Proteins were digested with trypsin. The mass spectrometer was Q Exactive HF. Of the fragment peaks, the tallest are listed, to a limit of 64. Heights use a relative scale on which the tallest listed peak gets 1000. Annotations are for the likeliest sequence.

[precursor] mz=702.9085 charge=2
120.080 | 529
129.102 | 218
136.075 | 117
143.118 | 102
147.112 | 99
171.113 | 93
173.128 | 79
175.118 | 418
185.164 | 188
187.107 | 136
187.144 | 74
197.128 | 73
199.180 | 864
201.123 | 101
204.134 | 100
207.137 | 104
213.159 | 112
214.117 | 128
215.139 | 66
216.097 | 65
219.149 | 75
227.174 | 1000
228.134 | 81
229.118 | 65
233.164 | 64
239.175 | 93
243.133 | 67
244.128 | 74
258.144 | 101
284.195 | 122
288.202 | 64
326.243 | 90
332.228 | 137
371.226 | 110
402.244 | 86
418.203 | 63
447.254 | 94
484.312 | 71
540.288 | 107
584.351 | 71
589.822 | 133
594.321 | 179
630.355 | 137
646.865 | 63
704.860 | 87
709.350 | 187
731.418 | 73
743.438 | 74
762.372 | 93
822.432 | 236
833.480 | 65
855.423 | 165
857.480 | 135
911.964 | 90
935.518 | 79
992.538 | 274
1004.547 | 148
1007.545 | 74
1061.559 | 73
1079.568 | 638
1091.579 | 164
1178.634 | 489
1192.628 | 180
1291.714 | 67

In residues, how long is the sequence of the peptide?
13 amino acid residues.

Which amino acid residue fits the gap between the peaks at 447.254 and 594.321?
Observed difference: 147.067. Matching residue: phenylalanine (F). Residue mass: 147.068.

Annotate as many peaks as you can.
imm(F) (120.080), y1-18 (129.102), GL-28 internal (143.118), y1 (147.112), GL internal (171.113), LV-28 internal (185.164), y2-17 (187.107), a2 (199.180), LD-28 internal (201.123), y2 (204.134), LV internal (213.159), b2 (227.174), LD internal (229.118), DK internal (244.128), SGL internal (258.144), GLL internal (284.195), b3 (326.243), y3 (332.228), SGLL internal (371.226), y4 (447.254), y10^2 (540.288), y11^2 (589.822), y5 (594.321), y6 (709.350), y7 (822.432), y8 (935.518), y9 (992.538), y10-18 (1061.559), y10 (1079.568), y11 (1178.634), y12 (1291.714)

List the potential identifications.
ILVSGLLDFDKGK
Confidence: 99%

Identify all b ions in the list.
b2 and b3.